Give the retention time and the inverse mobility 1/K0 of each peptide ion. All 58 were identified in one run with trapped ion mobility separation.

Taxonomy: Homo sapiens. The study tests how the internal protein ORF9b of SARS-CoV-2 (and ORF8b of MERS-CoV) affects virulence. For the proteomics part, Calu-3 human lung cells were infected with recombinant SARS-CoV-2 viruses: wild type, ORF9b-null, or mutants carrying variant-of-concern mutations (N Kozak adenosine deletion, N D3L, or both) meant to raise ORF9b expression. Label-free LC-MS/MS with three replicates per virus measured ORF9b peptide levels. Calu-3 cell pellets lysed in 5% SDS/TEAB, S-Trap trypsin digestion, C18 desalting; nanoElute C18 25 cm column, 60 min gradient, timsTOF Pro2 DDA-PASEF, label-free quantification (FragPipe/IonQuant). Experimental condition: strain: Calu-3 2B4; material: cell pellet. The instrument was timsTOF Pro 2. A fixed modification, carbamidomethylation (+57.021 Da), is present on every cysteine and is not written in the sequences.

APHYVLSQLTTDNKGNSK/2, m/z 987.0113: 21.7 min, 1/K0 1.192
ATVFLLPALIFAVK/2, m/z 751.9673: 58.3 min, 1/K0 1.076
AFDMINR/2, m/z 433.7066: 25.2 min, 1/K0 0.781
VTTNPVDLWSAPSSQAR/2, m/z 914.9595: 39.0 min, 1/K0 1.136
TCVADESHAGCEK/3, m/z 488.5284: 9.2 min, 1/K0 0.787
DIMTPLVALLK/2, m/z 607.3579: 54.8 min, 1/K0 0.950
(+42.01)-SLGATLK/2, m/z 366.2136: 16.1 min, 1/K0 0.721
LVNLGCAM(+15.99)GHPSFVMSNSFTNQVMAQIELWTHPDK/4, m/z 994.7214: 54.1 min, 1/K0 1.090
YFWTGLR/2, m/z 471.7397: 38.4 min, 1/K0 0.815
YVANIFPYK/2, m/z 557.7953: 37.5 min, 1/K0 0.876
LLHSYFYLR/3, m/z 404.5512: 33.4 min, 1/K0 0.748
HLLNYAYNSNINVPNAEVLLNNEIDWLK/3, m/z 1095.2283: 53.3 min, 1/K0 1.112
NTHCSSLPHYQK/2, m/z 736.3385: 9.7 min, 1/K0 0.956
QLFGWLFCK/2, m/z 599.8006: 50.2 min, 1/K0 0.909
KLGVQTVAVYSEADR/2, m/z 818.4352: 27.5 min, 1/K0 1.042
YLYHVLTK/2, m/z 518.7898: 21.8 min, 1/K0 0.855
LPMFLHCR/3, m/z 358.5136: 28.2 min, 1/K0 0.692
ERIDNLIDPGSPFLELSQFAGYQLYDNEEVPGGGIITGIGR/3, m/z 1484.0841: 56.7 min, 1/K0 1.296
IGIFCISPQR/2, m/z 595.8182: 39.7 min, 1/K0 0.888
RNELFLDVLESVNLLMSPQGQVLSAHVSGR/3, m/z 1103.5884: 56.6 min, 1/K0 1.146
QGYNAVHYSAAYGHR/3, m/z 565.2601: 15.9 min, 1/K0 0.832
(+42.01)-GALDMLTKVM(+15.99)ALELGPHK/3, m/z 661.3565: 42.7 min, 1/K0 0.883
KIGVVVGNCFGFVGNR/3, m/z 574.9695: 37.5 min, 1/K0 0.827
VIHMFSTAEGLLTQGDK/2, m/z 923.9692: 40.7 min, 1/K0 1.136
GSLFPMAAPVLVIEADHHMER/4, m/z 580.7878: 46.8 min, 1/K0 0.868
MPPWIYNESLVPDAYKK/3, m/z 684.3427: 43.1 min, 1/K0 0.939
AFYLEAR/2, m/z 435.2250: 26.5 min, 1/K0 0.796
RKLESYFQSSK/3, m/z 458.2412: 15.4 min, 1/K0 0.776
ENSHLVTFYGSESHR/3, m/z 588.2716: 20.2 min, 1/K0 0.847
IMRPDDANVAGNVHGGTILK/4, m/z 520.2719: 27.8 min, 1/K0 0.863
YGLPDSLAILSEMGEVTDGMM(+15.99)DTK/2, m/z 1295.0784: 54.9 min, 1/K0 1.317
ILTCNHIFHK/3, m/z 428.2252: 17.2 min, 1/K0 0.724
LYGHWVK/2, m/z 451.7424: 17.1 min, 1/K0 0.807
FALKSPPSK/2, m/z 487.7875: 10.1 min, 1/K0 0.834
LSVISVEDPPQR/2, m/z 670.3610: 31.8 min, 1/K0 0.947
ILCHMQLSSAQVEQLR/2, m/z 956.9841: 33.4 min, 1/K0 1.163
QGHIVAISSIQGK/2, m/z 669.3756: 21.8 min, 1/K0 0.964
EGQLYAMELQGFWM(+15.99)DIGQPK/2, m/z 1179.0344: 52.4 min, 1/K0 1.285
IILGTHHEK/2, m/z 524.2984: 7.7 min, 1/K0 0.875
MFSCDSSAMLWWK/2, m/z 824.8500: 46.8 min, 1/K0 1.065
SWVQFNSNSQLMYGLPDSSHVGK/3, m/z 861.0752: 43.0 min, 1/K0 1.027
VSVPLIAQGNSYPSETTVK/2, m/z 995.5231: 38.7 min, 1/K0 1.178
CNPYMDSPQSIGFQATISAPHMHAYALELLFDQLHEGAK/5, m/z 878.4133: 51.3 min, 1/K0 1.063
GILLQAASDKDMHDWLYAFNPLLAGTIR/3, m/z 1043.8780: 54.4 min, 1/K0 1.128
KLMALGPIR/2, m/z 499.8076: 26.9 min, 1/K0 0.849
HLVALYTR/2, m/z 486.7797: 20.2 min, 1/K0 0.849
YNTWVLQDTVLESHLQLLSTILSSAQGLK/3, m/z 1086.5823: 58.0 min, 1/K0 1.099
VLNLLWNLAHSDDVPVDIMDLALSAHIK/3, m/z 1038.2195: 57.4 min, 1/K0 1.268
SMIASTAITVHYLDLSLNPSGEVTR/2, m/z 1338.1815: 47.8 min, 1/K0 1.491
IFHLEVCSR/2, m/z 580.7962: 26.9 min, 1/K0 0.912
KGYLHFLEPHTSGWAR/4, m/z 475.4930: 30.0 min, 1/K0 0.820
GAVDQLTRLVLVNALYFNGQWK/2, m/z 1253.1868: 57.5 min, 1/K0 1.303
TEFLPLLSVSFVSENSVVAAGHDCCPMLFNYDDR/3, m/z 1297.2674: 55.2 min, 1/K0 1.189
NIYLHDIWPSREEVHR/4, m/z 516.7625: 31.6 min, 1/K0 0.773
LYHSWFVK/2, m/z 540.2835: 27.9 min, 1/K0 0.902
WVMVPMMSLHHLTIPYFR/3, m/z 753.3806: 50.1 min, 1/K0 0.989
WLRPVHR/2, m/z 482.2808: 11.0 min, 1/K0 0.812
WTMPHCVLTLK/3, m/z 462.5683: 38.0 min, 1/K0 0.807